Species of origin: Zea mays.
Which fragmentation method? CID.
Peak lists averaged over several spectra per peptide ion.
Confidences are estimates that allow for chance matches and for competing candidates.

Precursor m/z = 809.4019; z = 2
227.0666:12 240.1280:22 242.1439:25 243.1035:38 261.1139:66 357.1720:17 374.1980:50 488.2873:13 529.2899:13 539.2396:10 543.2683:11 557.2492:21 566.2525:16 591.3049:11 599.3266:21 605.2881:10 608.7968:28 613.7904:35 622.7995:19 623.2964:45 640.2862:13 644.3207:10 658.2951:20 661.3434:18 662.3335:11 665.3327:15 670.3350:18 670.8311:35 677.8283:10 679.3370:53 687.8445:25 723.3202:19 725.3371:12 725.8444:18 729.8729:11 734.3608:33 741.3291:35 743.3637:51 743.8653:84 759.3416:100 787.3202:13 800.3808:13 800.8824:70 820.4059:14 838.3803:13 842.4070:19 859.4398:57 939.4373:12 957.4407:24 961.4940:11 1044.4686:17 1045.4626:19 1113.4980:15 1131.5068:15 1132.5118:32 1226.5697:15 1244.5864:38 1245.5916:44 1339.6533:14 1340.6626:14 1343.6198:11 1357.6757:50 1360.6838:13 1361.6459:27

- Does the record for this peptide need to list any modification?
  The answer is no.

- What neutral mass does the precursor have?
  Multiplying (m/z − 1.00728) by 2 gives a neutral mass of 1616.789 Da.

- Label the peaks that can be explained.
  y2 = 261.1139 | y3 = 374.1980 | y6 = 661.3434 | y8 = 859.4398 | b5 = 543.2683 | b6 = 658.2951 | b7 = 759.3416 | b9 = 957.4407 | b10 = 1044.4686 | b11 = 1131.5068 | b11(2+) = 566.2525 | b12 = 1244.5864 | b12(2+) = 622.7995 | b13 = 1357.6757 | b13(2+) = 679.3370 | b14(2+) = 743.3637 | y2-H2O = 243.1035 | y3-NH3 = 357.1720 | y6-NH3 = 644.3207 | y8-NH3 = 842.4070 | y12-H2O = 1245.5916 | y13-NH3 = 1343.6198 | b2-H2O = 240.1280 | b6-H2O = 640.2862 | b7-H2O = 741.3291 | b8-H2O = 838.3803 | b9-H2O = 939.4373 | b11-H2O = 1113.4980 | b11-H2O(2+) = 557.2492 | b12-H2O = 1226.5697 | b12-H2O(2+) = 613.7904 | b13-H2O = 1339.6533 | b13-H2O(2+) = 670.3350 | b13-NH3(2+) = 670.8311 | b14-H2O(2+) = 734.3608 | precursor-H2O(2+) = 800.3808 | precursor-NH3(2+) = 800.8824 | int LQ = 242.1439 | int PTSSLL = 599.3266 | b14(2+) M+1 = 743.8653 | b10 M+1 = 1045.4626 | b13-H2O M+1 = 1340.6626

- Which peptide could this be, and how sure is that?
  EKPSTDTPTSSLLQN
Assignment confidence: firm, 99%

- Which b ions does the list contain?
  b5, b6, b7, b9, b10, b11, b12, b13 and b14.

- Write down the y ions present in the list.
  y2, y3, y6 and y8.